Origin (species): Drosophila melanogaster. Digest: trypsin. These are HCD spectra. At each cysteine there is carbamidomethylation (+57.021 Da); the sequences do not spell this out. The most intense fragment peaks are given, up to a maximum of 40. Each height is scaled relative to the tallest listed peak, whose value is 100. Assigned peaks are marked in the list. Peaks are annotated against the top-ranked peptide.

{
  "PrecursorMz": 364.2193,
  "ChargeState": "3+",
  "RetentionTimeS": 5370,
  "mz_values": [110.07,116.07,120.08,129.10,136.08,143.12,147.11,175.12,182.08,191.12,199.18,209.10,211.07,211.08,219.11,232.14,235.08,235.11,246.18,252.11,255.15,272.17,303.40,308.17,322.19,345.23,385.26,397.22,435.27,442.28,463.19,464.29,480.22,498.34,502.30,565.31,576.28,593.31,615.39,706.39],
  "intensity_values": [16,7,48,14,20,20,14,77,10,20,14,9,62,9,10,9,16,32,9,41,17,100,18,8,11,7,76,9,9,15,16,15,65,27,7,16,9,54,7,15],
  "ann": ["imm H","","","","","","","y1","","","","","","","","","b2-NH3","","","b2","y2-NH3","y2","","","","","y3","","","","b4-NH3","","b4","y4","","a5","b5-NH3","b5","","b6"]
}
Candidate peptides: {"NHIDLIIPR": "near certain"}
Calculated monoisotopic mass: 1089.6295 Da | Mass error: +6.0 ppm | Backbone bonds with an ion: 6 of 8 | Species: Drosophila melanogaster | Measured neutral mass: 1089.636 Da